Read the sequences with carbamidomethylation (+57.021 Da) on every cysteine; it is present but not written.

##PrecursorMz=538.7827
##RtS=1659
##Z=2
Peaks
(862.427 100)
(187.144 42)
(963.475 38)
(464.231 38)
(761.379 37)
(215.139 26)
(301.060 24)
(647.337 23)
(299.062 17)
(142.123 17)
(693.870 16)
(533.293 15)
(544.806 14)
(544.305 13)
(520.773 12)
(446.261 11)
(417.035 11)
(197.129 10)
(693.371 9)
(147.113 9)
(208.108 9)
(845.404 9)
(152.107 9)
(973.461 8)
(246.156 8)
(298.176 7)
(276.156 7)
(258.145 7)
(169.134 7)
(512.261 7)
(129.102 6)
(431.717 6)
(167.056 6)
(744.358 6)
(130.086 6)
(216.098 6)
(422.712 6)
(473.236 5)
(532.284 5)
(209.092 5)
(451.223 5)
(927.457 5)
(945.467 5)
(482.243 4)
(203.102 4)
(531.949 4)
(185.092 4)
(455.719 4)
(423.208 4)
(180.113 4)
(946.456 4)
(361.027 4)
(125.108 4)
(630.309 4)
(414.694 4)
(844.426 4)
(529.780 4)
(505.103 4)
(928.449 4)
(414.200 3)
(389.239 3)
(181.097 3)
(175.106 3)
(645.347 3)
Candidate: LTTNNSGLEK
Probability: 99%
Chemical formula: C44H77N13O18
Explained intensity: 60%
Species: Homo sapiens
Precursor neutral mass: 1075.551 Da
Order taken from the database: none
Labelled peaks: {"y1": 147.113, "y2": 276.156, "y3": 389.239, "y4": 446.261, "y5": 533.293, "y6": 647.337, "y7": 761.379, "y8": 862.427, "y8(2+)": 431.717, "y9": 963.475, "y9(2+)": 482.243, "b2": 215.139, "y1-18": 129.102, "y1-17": 130.086, "y2-18": 258.145, "y6-17": 630.309, "y7-17": 744.358, "y8-17": 845.404, "y8-18(2+)": 422.712, "y8-17(2+)": 423.208, "y9-18": 945.467, "y9-17": 946.456, "y9-18(2+)": 473.236, "b2-18": 197.129, "b3-18": 298.176, "a2": 187.144, "precursor-18(2+)": 529.780, "TT-28 internal": 175.106, "TT-18 internal": 185.092, "TT internal": 203.102, "TN internal": 216.098}

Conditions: Species sampled: Homo sapiens. Method used for fragmentation: HCD.